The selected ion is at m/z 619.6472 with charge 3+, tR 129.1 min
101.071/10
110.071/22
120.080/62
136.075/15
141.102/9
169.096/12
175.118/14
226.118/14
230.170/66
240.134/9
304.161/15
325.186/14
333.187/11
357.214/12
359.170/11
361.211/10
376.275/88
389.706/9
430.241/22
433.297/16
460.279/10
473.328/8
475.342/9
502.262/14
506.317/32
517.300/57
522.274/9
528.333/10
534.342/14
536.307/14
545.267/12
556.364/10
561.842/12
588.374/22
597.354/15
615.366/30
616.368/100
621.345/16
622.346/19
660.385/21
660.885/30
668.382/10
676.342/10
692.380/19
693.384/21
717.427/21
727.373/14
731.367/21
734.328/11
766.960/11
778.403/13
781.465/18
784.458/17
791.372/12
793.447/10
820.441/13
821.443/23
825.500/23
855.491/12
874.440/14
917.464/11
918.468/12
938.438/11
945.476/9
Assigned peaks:
  120.080 imm(F)
  175.118 y1
  230.170 whole tag
  240.134 internal PAA
  325.186 internal GVPA
  333.187 y3
  361.211 b1
  460.279 b2
  517.300 b3
  588.374 a4
  616.368 b4
  676.342 y6-CH4SO
  784.458 b6
  791.372 y7-CH4SO
  855.491 b7
  938.438 y8-CH4SO
Ranked matches:
1. [TMT6plex]-MVGVPAAFDM[Oxidation]M[Oxidation]LTGR, probability 0.99
Mass error: +0.0 ppm
Bonds covered: 8 of 14
Observed mass: 1855.920 Da
Order not fixed by the main ion series: P5-A6, F8-L12, T13-G14

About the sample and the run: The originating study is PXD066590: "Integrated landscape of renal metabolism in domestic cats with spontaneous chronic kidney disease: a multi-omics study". The specimen is from Felis catus. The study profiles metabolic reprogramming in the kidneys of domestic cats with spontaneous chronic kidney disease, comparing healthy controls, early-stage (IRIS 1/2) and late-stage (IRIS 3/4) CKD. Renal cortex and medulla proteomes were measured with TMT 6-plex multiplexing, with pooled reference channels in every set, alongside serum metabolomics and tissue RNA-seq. Proteolysis was carried out with trypsin. Data acquired on Orbitrap Fusion Lumos.